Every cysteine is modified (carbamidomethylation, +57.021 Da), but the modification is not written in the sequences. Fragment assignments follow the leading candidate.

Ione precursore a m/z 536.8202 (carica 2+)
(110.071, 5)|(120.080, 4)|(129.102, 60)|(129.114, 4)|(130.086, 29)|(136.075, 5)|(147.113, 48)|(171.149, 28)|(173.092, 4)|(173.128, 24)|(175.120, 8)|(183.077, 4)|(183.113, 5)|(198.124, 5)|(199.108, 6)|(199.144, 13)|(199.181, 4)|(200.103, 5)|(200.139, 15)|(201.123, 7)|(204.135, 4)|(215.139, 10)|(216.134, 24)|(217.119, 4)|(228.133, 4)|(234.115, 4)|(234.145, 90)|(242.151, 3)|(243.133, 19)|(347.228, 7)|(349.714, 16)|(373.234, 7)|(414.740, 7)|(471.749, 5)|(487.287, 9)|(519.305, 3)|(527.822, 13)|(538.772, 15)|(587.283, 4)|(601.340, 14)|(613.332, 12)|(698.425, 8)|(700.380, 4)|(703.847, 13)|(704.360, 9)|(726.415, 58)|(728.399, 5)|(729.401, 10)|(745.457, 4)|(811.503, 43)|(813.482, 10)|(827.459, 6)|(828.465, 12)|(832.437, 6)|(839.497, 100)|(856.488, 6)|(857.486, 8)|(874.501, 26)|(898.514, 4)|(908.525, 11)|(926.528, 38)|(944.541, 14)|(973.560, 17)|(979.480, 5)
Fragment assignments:
- y1, 147.113
- y2, 234.145
- y3, 347.228
- y6, 745.457
- y6^2, 373.234
- y7, 874.501
- y8, 973.560
- y8^2, 487.287
- b2, 199.144
- b5, 613.332
- b6, 726.415
- b7, 839.497
- b8, 926.528
- y1-18, 129.102
- y1-17, 130.086
- y2-18, 216.134
- y2-17, 217.119
- y7-18, 856.488
- b8-18, 908.525
- a2, 171.149
- a7, 811.503
- precursor-18^2, 527.822
- int IS-28, 173.128
- int IS-18, 183.113
- int IS, 201.123
- int EL-28, 215.139
- int EL, 243.133
- R immonium, 129.114
Possible peptides: {"VVERELISK": "near certain, 99%"}
Modifications: none
Molecular formula: C47H85N13O15

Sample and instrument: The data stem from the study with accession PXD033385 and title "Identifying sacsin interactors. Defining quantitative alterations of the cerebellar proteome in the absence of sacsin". The study covers Homo sapiens and Mus musculus. Protease used: trypsin. Precursors were fragmented using HCD.